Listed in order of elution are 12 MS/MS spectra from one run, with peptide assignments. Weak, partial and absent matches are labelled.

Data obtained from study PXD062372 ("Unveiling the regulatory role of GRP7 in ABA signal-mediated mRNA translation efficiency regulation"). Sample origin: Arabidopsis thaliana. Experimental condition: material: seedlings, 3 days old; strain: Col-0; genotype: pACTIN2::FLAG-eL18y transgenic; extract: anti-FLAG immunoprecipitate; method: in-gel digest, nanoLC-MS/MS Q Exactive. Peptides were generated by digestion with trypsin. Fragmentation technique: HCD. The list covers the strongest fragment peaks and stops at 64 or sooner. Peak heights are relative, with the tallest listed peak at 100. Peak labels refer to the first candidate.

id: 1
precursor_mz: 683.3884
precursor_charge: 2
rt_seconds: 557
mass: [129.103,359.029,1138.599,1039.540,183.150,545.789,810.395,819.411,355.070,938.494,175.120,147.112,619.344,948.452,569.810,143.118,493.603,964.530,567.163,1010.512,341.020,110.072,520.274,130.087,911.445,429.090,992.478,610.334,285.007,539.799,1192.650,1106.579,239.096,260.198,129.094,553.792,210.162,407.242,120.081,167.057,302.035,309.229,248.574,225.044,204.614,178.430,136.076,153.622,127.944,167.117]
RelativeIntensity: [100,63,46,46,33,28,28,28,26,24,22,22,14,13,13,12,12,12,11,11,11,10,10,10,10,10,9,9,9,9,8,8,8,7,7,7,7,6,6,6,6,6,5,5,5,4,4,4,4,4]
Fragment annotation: 129.103 (y1-H2O) | 130.087 (y1-NH3) | 147.112 (y1) | 210.162 (b2-H2O) | 260.198 (y2) | 309.229 (b3-H2O) | 520.274 (y9^2+) | 553.792 (b10^2+) | 569.810 (y10^2+) | 610.334 (b11^2+) | 619.344 (y11^2+) | 810.395 (y7) | 819.411 (b7-NH3) | 938.494 (y8) | 1039.540 (y9) | 1106.579 (b10) | 1138.599 (y10)
Interpretation: KVVTKEEAQAIK and a sodium ion in place of a proton (+21.982 Da), position not fixed by the fragments (90%)

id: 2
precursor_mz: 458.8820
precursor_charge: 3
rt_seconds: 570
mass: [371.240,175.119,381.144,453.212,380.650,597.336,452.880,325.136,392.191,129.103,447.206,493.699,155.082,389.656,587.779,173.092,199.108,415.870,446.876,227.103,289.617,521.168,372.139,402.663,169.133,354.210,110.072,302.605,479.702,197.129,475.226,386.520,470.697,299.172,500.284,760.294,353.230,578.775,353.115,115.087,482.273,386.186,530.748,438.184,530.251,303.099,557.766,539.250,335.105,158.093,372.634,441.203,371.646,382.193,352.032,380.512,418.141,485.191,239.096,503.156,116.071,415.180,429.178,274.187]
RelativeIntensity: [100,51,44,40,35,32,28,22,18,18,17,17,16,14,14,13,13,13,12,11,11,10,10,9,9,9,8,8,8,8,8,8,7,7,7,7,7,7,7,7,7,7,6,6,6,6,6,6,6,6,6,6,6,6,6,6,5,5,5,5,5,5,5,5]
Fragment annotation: 158.093 (y1-NH3) | 169.133 (int. PV-CO) | 173.092 (a2) | 175.119 (y1) | 197.129 (int. PV) | 199.108 (int. PE-CO) | 227.103 (int. PE) | 274.187 (y2) | 299.172 (y5^2+) | 335.105 (int. GE(ca)K-H2O) | 353.115 (int. GE(ca)K) | 353.230 (y3-H2O) | 354.210 (y3-NH3) | 371.240 (y3) | 380.650 (b7-H2O^2+) | 381.144 (b7-NH3^2+) | 389.656 (b7^2+) | 392.191 (y10^3+) | 415.870 (y11^3+) | 429.178 (b8-H2O^2+) | 438.184 (b8^2+) | 452.880 (parent-H2O^3+) | 453.212 (parent-NH3^3+) | 475.226 (y8^2+) | 482.273 (y4-H2O) | 493.699 (b9-H2O^2+) | 500.284 (y4) | 530.251 (y9-H2O^2+) | 530.748 (y9-H2O^2+ isotope) | 539.250 (y9^2+) | 578.775 (y10-H2O^2+) | 587.779 (y10^2+) | 597.336 (y5) | 760.294 (b7-H2O)
Interpretation: EAPQGEKPEPVR with a calcium ion in place of two protons (+37.947 Da) (unlocalised) (90%)

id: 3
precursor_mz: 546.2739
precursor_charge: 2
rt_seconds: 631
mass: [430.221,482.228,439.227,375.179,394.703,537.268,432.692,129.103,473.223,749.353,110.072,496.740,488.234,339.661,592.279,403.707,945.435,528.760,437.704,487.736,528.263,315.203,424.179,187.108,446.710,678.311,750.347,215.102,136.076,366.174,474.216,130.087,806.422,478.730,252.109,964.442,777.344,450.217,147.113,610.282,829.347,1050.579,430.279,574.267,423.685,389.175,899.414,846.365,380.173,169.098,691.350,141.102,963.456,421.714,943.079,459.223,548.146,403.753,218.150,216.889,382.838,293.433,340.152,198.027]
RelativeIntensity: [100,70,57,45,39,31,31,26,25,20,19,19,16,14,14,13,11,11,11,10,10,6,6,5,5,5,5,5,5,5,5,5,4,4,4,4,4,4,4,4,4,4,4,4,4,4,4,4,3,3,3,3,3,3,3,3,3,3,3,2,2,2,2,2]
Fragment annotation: 129.103 (y1-H2O) | 130.087 (y1-NH3) | 141.102 (int. AP-CO) | 147.113 (y1) | 169.098 (int. AP) | 187.108 (a2) | 215.102 (b2) | 218.150 (y2) | 315.203 (y3) | 380.173 (b7-H2O^2+) | 389.175 (b7^2+) | 394.703 (y7-H2O^2+) | 403.707 (y7^2+) | 430.221 (y8-H2O^2+) | 437.704 (b8^2+) | 439.227 (y8^2+) | 473.223 (b9^2+) | 487.736 (y9-H2O^2+) | 496.740 (y9^2+) | 537.268 (parent-H2O^2+) | 592.279 (y5-H2O) | 610.282 (y5) | 691.350 (y6-H2O) | 749.353 (a7) | 777.344 (b7) | 945.435 (b9)
Interpretation: VDAPVEKPAK plus a calcium ion in place of two protons (+37.947 Da), site not determined (90%)

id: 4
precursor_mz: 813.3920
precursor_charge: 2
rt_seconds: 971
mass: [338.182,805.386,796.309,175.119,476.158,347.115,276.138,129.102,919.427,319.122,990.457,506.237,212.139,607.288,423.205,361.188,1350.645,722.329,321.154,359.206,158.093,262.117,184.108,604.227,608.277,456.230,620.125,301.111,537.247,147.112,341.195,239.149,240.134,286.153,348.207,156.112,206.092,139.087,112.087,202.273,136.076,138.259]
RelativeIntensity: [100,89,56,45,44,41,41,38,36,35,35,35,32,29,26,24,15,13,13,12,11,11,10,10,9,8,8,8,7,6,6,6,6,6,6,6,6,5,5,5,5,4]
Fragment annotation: 129.102 (y1-H2O) | 147.112 (y1) | 212.139 (b2-CH4SO) | 276.138 (b2) | 359.206 (b3-CH4SO) | 361.188 (int. FNV) | 423.205 (b3) | 506.237 (y4) | 537.247 (b4) | 607.288 (y5) | 805.386 (y7) | 919.427 (y8) | 990.457 (y9) | 1350.645 (y12)
Interpretation: M(ox)KFNVANPTTGC(pam)QK (70%)

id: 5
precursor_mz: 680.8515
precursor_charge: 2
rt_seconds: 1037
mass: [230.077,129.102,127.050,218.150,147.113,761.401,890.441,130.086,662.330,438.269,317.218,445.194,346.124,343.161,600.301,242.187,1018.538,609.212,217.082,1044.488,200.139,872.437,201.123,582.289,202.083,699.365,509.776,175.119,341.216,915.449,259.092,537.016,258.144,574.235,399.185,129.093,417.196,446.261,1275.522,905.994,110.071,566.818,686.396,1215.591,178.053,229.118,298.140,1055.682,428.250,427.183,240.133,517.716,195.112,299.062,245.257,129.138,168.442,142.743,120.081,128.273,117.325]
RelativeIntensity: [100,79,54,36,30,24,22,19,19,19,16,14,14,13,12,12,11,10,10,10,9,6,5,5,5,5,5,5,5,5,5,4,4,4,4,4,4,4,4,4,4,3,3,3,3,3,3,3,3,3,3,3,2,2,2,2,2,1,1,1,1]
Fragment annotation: 129.102 (y1-H2O) | 130.086 (y1-NH3) | 147.113 (y1) | 200.139 (y2-H2O) | 201.123 (y2-NH3) | 202.083 (a2) | 217.082 (int. SE) | 218.150 (y2) | 229.118 (int. DL) | 230.077 (b2) | 240.133 (int. KE-H2O) | 242.187 (int. LK) | 258.144 (int. KE) | 259.092 (int. EE) | 317.218 (y3) | 343.161 (b3) | 346.124 (int. SEE) | 428.250 (y4-H2O) | 445.194 (int. EVSE) | 446.261 (y4) | 509.776 (y9^2+) | 582.289 (b5-H2O) | 600.301 (b5) | 662.330 (y6) | 699.365 (b6) | 761.401 (y7) | 872.437 (y8-H2O) | 890.441 (y8) | 915.449 (b8) | 1018.538 (y9) | 1044.488 (b9)
Interpretation: (cam)-GDLKEVSEEVAK (70%)

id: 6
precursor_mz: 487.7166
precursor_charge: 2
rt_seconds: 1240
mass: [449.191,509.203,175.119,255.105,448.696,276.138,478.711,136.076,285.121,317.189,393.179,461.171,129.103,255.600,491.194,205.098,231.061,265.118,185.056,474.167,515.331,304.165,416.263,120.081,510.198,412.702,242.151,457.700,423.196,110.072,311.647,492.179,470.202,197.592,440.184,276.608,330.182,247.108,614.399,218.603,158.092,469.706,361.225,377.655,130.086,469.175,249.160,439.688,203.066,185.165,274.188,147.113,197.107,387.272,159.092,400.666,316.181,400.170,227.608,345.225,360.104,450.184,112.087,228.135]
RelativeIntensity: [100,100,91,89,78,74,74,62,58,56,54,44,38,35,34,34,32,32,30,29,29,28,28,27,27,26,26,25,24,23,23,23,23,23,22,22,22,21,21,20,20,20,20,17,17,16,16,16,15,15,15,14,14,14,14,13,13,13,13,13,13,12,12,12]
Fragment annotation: 112.087 (R-NH3 immonium) | 136.076 (Y immonium) | 158.092 (y1-NH3) | 175.119 (y1) | 242.151 (int. AAV) | 265.118 (a2) | 274.188 (y2) | 276.608 (y5-NH3^2+) | 285.121 (y5^2+) | 345.225 (y3) | 416.263 (y4) | 423.196 (y7^2+) | 478.711 (parent-H2O^2+)
Interpretation: EYIDAAVR, carrying a calcium ion in place of two protons (+37.947 Da) at an undetermined site (90%)

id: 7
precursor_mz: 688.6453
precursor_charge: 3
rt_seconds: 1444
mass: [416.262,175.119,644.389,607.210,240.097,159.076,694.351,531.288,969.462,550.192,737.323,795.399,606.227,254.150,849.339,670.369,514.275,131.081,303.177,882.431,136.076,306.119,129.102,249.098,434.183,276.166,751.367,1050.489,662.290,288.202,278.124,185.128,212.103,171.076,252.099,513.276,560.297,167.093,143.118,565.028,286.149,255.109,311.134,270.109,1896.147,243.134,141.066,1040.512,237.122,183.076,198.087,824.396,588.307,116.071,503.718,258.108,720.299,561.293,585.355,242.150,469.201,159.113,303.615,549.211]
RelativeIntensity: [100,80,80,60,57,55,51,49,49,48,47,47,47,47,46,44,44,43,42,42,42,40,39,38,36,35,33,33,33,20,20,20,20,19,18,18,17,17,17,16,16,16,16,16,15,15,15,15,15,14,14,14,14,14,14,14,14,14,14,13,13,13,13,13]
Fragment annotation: 131.081 (int. AS-CO) | 136.076 (Y immonium) | 141.066 (int. AS-H2O) | 159.076 (int. AS) | 175.119 (y1) | 242.150 (int. LQ) | 243.134 (int. LE) | 255.109 (b4^2+) | 286.149 (y2-NH3) | 303.177 (y2) | 303.615 (b5-H2O^2+) | 306.119 (b2-NH3) | 416.262 (y3) | 469.201 (b8^2+) | 503.718 (b9-H2O^2+) | 513.276 (y4-H2O) | 531.288 (y4) | 606.227 (b5-H2O) | 607.210 (b5-NH3) | 694.351 (y5) | 720.299 (b6-NH3) | 737.323 (b6) | 795.399 (y6) | 849.339 (b7-NH3) | 882.431 (y7) | 969.462 (y8)
Interpretation: QH(cam)EGDLEASASSTYDLQR (30%); alternatively QHE(cam)GDLEASASSTYDLQR (15%); alternatively QHEGD(cam)LEASASSTYDLQR (15%); alternatively (cam)-QHEGDLEASASSTYDLQR (10%)
The fragments leave the site open.

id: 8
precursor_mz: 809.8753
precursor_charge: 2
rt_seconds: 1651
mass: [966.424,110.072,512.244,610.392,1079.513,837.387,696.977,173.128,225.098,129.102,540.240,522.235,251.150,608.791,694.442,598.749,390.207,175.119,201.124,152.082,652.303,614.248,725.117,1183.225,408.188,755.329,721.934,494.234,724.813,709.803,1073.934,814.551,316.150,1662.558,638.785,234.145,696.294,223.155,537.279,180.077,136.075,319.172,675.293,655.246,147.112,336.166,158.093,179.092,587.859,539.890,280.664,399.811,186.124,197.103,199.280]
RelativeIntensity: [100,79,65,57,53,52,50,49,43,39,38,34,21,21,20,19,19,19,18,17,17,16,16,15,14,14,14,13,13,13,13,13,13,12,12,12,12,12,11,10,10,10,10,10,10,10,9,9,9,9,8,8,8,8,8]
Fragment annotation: 110.072 (H immonium) | 158.093 (y1-NH3) | 173.128 (a2) | 175.119 (y1) | 197.103 (int. SH-CO) | 201.124 (b2) | 223.155 (int. HI-CO) | 225.098 (int. SH) | 251.150 (int. HI) | 316.150 (b3) | 319.172 (y3) | 390.207 (y4) | 512.244 (a5) | 522.235 (b5-H2O) | 537.279 (y5) | 540.240 (b5) | 608.791 (y10^2+) | 652.303 (y11^2+) | 837.387 (y7) | 966.424 (y8) | 1079.513 (y9)
Interpretation: SLDSHIED(cam)QFASGR (70%)

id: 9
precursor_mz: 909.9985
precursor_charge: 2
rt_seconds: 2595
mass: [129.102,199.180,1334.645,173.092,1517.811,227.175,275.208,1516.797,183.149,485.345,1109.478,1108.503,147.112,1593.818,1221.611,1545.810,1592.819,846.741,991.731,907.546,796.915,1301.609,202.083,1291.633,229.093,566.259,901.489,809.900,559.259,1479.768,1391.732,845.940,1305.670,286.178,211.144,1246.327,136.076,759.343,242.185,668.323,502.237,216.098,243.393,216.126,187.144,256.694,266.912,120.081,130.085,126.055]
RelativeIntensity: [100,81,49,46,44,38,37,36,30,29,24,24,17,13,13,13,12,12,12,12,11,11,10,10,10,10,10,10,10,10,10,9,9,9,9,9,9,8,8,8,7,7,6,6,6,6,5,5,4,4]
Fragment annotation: 129.102 (y1-H2O) | 130.085 (y1-NH3) | 147.112 (y1) | 199.180 (a2) | 227.175 (b2) | 275.208 (y2) | 485.345 (y4) | 796.915 (y14^2+) | 901.489 (parent-NH3^2+) | 1334.645 (b12) | 1391.732 (y12) | 1592.819 (y14) | 1593.818 (y14 isotope)
Interpretation: IINSDEIQSVVNPIKK, carrying a sodium ion in place of a proton (+21.982 Da) at an undetermined site (40%)

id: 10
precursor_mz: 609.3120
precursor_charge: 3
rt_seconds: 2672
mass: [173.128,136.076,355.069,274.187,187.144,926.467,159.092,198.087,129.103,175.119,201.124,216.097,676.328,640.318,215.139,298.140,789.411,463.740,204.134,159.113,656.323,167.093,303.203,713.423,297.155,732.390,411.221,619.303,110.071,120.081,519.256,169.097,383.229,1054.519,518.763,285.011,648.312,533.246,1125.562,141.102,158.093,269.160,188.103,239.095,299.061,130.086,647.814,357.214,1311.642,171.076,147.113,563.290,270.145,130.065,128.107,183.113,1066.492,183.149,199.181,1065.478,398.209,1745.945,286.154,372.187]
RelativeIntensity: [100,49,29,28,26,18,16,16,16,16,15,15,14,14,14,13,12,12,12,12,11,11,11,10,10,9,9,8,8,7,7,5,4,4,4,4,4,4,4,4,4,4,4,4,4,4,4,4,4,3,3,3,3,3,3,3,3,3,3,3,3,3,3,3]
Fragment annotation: 110.071 (H immonium) | 158.093 (y1-NH3) | 159.092 (W immonium) | 173.128 (a2) | 175.119 (y1) | 183.113 (b2-H2O) | 188.103 (int. NT-CO) | 198.087 (int. NT-H2O) | 201.124 (b2) | 216.097 (int. NT) | 274.187 (y2) | 286.154 (int. VW) | 297.155 (b3-H2O) | 298.140 (b3-NH3) | 398.209 (b4-H2O) | 463.740 (y7^2+) | 518.763 (y8-H2O^2+) | 519.256 (b9^2+) | 563.290 (y9^2+) | 647.814 (y10-NH3^2+) | 648.312 (y10-NH3^2+ isotope) | 656.323 (y10^2+) | 676.328 (y5) | 789.411 (y6) | 926.467 (y7) | 1054.519 (y8) | 1125.562 (y9) | 1311.642 (y10)
Interpretation: SLNTVWAQHLSE(cam)EVR (30%); alternatively SLNTVWAQHLSEE(cam)VR (30%); alternatively SLNTVWAQH(cam)LSEEVR (10%)
The fragments leave the site open.

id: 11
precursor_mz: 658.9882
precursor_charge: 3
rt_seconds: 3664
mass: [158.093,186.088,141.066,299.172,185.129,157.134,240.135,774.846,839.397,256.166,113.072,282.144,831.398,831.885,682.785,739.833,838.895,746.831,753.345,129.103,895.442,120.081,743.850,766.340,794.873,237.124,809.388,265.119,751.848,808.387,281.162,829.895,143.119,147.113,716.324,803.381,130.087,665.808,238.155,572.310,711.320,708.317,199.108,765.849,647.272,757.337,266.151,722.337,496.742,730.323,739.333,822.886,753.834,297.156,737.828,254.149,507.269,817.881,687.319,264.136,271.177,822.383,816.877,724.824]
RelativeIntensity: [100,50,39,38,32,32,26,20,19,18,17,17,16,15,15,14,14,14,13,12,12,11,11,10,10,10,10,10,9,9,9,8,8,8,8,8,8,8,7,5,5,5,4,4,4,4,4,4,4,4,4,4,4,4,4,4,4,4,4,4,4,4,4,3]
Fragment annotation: 120.081 (F immonium) | 129.103 (y1-H2O) | 130.087 (y1-NH3) | 147.113 (y1) | 157.134 (int. AL-CO) | 158.093 (a2) | 185.129 (int. AL) | 186.088 (b2) | 237.124 (int. YT-CO) | 256.166 (int. ALA) | 265.119 (int. YT) | 271.177 (a3) | 281.162 (b3-H2O) | 282.144 (b3-NH3) | 297.156 (int. PQA) | 299.172 (b3) | 572.310 (y5) | 711.320 (y12^2+) | 737.828 (y13-H2O^2+) | 746.831 (y13^2+) | 794.873 (y14-NH3^2+) | 803.381 (y14^2+) | 829.895 (y15-H2O^2+) | 838.895 (y15^2+) | 839.397 (y15^2+ isotope) | 895.442 (y16^2+)
Interpretation: NALAIAVATEYTFPQAEK with a calcium ion in place of two protons (+37.947 Da); the site is not settled (40%)

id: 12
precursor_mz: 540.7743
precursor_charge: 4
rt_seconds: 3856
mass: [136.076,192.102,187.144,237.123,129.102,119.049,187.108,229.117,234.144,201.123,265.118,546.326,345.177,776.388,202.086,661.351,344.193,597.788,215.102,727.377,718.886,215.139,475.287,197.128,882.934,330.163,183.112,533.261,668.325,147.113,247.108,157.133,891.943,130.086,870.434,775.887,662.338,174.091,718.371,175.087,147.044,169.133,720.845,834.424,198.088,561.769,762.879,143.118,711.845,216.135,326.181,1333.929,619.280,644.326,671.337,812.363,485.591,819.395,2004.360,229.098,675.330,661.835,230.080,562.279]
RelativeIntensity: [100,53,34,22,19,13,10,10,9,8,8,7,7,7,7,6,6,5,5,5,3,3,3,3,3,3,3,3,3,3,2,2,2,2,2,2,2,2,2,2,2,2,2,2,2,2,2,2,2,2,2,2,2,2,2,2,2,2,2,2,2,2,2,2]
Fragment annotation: 129.102 (y1-H2O) | 130.086 (y1-NH3) | 136.076 (Y immonium) | 147.113 (y1) | 187.108 (int. DV-CO) | 187.144 (int. TL-CO) | 197.128 (int. TL-H2O) | 201.123 (int. LD-CO) | 215.102 (int. DV) | 215.139 (int. TL) | 216.135 (y2-H2O) | 229.117 (int. LD) | 234.144 (y2) | 237.123 (a2) | 247.108 (b2-H2O) | 265.118 (b2) | 330.163 (int. TLD) | 344.193 (y3-H2O) | 345.177 (y3-NH3) | 475.287 (y4) | 546.326 (y5) | 597.788 (y11-H2O^2+) | 644.326 (y6-NH3) | 661.351 (y6) | 661.835 (y12-H2O^2+) | 662.338 (y12-H2O^2+ isotope) | 718.371 (y13-H2O^2+) | 727.377 (y13^2+) | 775.887 (y14-H2O^2+) | 776.388 (y14-NH3^2+) | 834.424 (y15^2+) | 882.934 (y16-H2O^2+) | 891.943 (y16^2+)
Interpretation: YTLDVDLKEVATLDALQSK + a calcium ion in place of two protons (+37.947 Da) (site open) (90%)